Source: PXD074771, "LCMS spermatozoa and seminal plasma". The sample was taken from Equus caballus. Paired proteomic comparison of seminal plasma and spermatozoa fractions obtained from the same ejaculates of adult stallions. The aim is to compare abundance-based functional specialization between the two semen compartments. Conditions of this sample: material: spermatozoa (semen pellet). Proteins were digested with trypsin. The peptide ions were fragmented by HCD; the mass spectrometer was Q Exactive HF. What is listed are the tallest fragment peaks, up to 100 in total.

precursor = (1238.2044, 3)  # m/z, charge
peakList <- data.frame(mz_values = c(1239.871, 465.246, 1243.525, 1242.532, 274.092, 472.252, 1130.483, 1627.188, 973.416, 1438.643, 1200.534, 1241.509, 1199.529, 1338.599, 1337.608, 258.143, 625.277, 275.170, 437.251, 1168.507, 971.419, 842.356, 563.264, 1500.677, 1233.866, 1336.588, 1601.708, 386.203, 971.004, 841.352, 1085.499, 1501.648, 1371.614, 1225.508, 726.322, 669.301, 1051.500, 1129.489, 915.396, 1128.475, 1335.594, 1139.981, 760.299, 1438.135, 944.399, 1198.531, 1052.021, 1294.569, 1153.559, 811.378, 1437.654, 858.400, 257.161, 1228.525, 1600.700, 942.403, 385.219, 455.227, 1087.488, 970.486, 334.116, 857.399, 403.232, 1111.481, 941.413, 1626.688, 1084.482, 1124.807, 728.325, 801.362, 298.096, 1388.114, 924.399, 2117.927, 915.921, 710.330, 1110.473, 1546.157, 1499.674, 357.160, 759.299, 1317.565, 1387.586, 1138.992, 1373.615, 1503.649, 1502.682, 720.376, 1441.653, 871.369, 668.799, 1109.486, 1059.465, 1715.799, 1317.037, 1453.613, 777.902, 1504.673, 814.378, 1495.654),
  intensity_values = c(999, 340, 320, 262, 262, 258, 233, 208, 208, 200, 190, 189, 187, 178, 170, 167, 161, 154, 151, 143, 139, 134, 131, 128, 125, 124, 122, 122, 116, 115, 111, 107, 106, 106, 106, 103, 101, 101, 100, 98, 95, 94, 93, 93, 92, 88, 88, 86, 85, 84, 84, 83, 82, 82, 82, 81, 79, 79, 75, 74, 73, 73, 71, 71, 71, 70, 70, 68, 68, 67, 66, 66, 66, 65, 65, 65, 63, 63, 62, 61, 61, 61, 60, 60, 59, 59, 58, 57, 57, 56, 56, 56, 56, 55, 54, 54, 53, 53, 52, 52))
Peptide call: DVLHC(+57.02)TN(+0.98)TWNPVC(+57.02)ATDDITYHNIC(+57.02)TFC(+57.02)QQK
How sure: 0.75
Other contenders: DVLHC(+57.02)TNTWNPVC(+57.02)ATDDITYHN(+0.98)IC(+57.02)TFC(+57.02)QQK, probability 0.25
These differ only in where the modification sits.
Protein's organism: Equus caballus
Measured neutral mass: 3711.591 Da
Ion assignments, assuming the first:
y2	275.170
y3	403.232
y4	563.264
y5	710.330
y6	811.378
y7	971.419
y8	1084.482
y9	1198.531
y10	1335.594
b4	465.246
b5	625.277
b6	726.322
b7	841.352
b8	942.403
b9	1128.475
b10	1242.532
b12	1438.643
b23(2+)	1371.614
y2-H2O	257.161
y2-NH3	258.143
y3-H2O	385.219
y3-NH3	386.203
y10-H2O	1317.565
y18-NH3(2+)	1129.489
b8-H2O	924.399
b9-H2O	1110.473
b10-NH3	1225.508
a4	437.251
internal-PVC(+57.02)	357.160
b9-H2O 13C	1111.481
b10 13C	1243.525
y10 13C	1336.588